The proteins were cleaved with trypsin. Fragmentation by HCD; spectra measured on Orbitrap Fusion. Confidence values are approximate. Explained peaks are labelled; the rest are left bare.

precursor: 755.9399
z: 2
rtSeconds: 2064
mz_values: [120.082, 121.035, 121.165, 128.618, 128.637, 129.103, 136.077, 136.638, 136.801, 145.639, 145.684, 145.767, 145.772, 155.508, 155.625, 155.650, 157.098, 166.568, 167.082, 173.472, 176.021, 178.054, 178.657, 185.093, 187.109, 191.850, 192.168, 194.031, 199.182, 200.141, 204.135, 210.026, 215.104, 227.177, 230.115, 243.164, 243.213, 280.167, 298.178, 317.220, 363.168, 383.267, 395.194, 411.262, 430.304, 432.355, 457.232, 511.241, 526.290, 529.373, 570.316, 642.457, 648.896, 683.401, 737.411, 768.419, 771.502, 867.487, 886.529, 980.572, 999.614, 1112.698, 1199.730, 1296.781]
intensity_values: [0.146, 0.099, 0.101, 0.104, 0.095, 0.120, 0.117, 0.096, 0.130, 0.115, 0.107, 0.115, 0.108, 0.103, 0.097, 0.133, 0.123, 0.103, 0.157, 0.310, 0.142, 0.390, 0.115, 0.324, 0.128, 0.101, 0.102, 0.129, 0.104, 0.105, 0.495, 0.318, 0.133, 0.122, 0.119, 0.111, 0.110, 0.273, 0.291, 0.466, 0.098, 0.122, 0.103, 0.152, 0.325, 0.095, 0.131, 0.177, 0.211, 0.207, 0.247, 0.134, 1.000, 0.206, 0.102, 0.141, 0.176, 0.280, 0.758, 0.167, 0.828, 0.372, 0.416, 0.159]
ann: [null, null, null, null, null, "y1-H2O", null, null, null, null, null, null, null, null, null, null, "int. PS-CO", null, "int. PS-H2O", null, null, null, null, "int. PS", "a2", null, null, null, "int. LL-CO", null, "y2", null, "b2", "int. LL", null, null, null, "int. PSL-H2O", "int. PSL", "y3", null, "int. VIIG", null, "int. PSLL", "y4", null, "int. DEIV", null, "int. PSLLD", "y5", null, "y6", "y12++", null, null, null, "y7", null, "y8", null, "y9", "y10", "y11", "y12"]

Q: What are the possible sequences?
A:
- VDPSLLDEIVIIGK (confidence 0.99)

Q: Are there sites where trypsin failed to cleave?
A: None were missed.

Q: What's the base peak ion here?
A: m/z 648.896 is identified as y12++, representing the last 12 residues (PSLLDEIVIIGK), charge 2+.

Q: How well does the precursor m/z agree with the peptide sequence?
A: The deviation from the calculated m/z of 755.9400 is -0.1 ppm.